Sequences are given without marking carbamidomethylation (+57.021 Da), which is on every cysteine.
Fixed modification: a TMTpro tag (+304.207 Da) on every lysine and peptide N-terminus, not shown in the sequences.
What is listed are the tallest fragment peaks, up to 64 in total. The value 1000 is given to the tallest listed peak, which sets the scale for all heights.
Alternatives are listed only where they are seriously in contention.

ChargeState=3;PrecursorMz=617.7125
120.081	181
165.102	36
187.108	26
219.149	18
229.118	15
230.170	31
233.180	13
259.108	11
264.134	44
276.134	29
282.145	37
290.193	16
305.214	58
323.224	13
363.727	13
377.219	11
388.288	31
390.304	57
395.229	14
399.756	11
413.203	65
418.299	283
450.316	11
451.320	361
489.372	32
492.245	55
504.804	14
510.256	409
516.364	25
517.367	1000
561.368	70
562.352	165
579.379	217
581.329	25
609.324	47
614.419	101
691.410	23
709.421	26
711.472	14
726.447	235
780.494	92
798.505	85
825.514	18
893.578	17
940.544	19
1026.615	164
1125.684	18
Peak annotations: 451.320 [y1]; 579.379 [y2]; 290.193 [y2++]; 726.447 [y3]; 363.727 [y3++]; 825.514 [y4]; 940.544 [y5]; 418.299 [b1]; 517.367 [b2]; 614.419 [b3]; 711.472 [b4]; 798.505 [b5]; 1026.615 [b7]; 1125.684 [b8]; 561.368 [y2-H2O]; 562.352 [y2-NH3]; 709.421 [y3-NH3]; 780.494 [b5-H2O]; 893.578 [b6-H2O]; 390.304 [a1]; 489.372 [a2]; 229.118 [LD internal]; 264.134 [PPS-H2O internal]; 276.134 [FQ internal]; 282.145 [PPS internal]; 395.229 [PPSL internal]; 413.203 [PSLD internal]; 510.256 [PPSLD internal]; 609.324 [PPSLDV internal]; 120.081 [F immonium]; 305.214 [intact tag]
Peptide call: IVPPSLDVFQK [99%]
Elemental formula: C75[13C]14H145N15[15N]4O22; Error: -0.3 ppm; Share of listed intensity explained: 92%; Protein: Band 4.1-like protein 3 isoform X1 (EPB41L3, A0A9F5MRV5); Location: 761-771; Taxon: Python bivittatus; Neutral mass: 1850.116 Da; Order taken from the database: none

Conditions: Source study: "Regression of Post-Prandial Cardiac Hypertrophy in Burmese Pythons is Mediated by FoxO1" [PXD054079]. The sample was sourced from Python bivittatus. Digestion protease: trypsin. Run on Q Exactive HF-X. Fragment m/z values are singly charged equivalents where a charge could be assigned, and as recorded otherwise.